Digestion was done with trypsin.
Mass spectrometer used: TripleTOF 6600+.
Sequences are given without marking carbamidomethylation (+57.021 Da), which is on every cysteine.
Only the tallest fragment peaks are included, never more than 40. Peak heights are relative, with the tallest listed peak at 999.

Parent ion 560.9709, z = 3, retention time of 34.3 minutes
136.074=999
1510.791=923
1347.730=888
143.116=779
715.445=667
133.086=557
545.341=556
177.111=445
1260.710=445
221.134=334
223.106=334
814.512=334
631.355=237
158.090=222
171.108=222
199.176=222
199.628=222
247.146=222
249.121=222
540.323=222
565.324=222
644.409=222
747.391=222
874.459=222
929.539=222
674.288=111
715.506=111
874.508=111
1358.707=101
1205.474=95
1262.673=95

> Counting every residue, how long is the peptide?
15 residues.

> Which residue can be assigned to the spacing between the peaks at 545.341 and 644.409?
With a residue mass of 99.068, valine (V) matches the gap of 99.068.

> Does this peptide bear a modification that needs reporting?
Nope.

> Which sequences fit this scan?
GIYSMLSDVAVELRK, probability 0.99

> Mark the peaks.
136.07,immonium Y
1510.79,y(13)
1347.73,y(12)
143.12,a(2)
715.45,y(6)
545.34,y(4)
814.51,y(7)
644.41,y(5)
747.39,y(13)-NH3^2
929.54,y(8)

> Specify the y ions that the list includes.
y4, y5, y6, y7, y8, y12 and y13.